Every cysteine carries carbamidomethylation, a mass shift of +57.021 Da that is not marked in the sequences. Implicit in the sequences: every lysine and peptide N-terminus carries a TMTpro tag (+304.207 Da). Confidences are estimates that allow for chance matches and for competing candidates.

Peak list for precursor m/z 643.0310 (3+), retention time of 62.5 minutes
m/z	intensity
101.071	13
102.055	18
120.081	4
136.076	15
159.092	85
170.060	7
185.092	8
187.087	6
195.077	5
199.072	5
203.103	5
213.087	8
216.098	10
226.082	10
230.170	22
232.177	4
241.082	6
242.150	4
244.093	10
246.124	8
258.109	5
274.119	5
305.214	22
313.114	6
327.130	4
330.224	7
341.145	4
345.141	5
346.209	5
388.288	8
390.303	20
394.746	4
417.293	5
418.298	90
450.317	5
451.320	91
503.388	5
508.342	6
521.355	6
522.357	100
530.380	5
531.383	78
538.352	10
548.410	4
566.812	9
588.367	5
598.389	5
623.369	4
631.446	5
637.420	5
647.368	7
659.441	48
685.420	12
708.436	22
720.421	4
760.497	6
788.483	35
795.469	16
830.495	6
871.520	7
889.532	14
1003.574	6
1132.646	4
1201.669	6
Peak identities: imm Q 101.071, imm E 102.055, imm W 159.092, int TN 216.098, int NE-H2O 226.082, int IQ 242.150, int NE 244.093, int SW-CO 246.124, int QE 258.109, int SW 274.119, intact tag 305.214, int ETN-H2O 327.130, int ETN 345.141, y3-NH3^2 346.209, a1 390.303, b1 418.298, y1 451.320, a2 503.388, y2 522.357, b2 531.383, a3 631.446, b3 659.441, y3 708.436, b4 788.483, y4 795.469, b5-H2O 871.520, b5 889.532, b6 1003.574
Sequences that fit:
* IIQETNESWAK, near certain
Share of listed intensity explained: 76%
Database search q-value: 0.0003
Residues whose order the peaks leave open: none

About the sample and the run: The sample originates from Arabidopsis thaliana. Recorded for this sample: material: seedlings; medium: MS solid medium. Proteolysis was carried out with trypsin. Fragment spectra were generated by HCD and measured on Q Exactive HF.